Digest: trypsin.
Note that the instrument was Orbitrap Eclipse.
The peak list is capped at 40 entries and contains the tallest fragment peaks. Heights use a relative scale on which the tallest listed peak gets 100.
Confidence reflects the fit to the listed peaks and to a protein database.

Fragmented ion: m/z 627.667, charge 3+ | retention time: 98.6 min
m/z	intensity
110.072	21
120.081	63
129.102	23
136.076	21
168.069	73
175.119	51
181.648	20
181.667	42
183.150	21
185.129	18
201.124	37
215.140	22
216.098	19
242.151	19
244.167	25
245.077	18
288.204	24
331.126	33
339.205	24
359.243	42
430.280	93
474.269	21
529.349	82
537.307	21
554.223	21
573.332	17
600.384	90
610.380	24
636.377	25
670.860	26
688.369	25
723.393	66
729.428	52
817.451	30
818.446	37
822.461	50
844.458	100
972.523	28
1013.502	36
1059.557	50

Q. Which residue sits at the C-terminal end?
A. Arginine, symbol R.

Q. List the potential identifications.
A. {"WPPASALVSQDEAVAALR": "secure, 99%"}

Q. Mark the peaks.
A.
175.12 y1
288.20 y2
359.24 y3
430.28 y4
529.35 y5
600.38 y6
729.43 y7
844.46 y8
972.52 y9
1059.56 y10
723.39 b7
822.46 b8
185.13 int(AL)
216.10 int(SQ)
242.15 int(AVA)
245.08 int(DE)
331.13 int(SQD)
537.31 int(PPASAL)